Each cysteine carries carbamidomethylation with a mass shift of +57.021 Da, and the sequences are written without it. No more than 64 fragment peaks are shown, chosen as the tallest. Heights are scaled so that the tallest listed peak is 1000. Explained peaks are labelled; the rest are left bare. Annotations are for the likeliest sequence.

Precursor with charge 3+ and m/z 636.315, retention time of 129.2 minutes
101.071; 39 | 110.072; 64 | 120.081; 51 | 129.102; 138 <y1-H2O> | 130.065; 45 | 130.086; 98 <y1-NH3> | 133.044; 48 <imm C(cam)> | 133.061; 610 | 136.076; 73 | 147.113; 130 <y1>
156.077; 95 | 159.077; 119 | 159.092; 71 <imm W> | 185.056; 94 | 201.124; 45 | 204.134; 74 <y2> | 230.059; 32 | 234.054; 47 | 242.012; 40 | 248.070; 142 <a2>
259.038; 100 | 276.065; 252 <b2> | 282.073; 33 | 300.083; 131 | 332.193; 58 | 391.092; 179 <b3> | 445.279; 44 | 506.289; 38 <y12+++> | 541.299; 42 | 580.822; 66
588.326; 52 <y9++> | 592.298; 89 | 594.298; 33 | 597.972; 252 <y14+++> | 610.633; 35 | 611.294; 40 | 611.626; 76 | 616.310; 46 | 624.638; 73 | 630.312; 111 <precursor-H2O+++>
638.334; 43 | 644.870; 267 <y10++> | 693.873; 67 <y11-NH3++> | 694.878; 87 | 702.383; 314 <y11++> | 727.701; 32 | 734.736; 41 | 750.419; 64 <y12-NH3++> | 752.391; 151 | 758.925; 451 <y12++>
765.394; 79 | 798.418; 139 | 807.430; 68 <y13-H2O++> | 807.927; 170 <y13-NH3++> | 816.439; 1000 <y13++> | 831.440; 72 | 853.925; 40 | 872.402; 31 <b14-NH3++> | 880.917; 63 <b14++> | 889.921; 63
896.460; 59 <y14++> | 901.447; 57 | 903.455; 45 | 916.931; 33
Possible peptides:
  DCDLDIVCRRITWGK (confidence 99%)
Chemical formula: C80H131N25O25S2
Calculated monoisotopic mass: 1905.9189 Da
Matched intensity: 57%
Protein: Aldehyde dehydrogenase family 3 member A2 (ALDH3A2, P51648)
Position in protein: 219-233

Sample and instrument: The origin of the sample is Homo sapiens. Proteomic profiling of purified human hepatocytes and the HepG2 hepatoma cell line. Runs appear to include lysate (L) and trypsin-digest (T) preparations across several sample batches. The peptides come from proteins digested with trypsin. How were the ions fragmented? By HCD.